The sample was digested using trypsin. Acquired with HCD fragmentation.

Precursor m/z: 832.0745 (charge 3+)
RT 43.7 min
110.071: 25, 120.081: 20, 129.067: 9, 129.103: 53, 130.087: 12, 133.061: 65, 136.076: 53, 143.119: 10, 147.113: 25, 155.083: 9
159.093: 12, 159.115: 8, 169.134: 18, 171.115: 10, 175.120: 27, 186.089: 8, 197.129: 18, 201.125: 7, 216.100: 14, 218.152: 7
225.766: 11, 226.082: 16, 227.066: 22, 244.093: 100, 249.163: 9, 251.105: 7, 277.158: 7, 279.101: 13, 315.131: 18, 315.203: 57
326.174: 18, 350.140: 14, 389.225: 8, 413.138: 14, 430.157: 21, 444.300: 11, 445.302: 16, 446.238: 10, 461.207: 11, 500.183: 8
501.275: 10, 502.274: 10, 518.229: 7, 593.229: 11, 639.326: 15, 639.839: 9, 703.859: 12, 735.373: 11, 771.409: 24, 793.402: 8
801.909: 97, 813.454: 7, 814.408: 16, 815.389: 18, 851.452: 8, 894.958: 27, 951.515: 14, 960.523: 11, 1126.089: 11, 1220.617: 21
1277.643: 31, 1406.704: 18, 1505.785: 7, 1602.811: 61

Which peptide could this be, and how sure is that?
DQADYISVPVEGPYKPPHYRY (99%)

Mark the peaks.
imm H	110.071
imm Y	136.076
internal-GP	155.083
internal-VP-CO	169.134
internal-VP	197.129
internal-IS	201.125
a2	216.100
b2-H2O	226.082
b2-NH3	227.066
b2	244.093
b3	315.131
internal-PVE	326.174
b4-NH3	413.138
b4	430.157
internal-GPYK	446.238
b5	593.229
y10++	639.326
y11++	703.859
y13-NH3++	793.402
y13++	801.909
y6-NH3	815.389
y14++	851.452
y15++	894.958
y16++	951.515
y7	960.523
y9	1220.617
y10	1277.643
y11	1406.704
y13	1602.811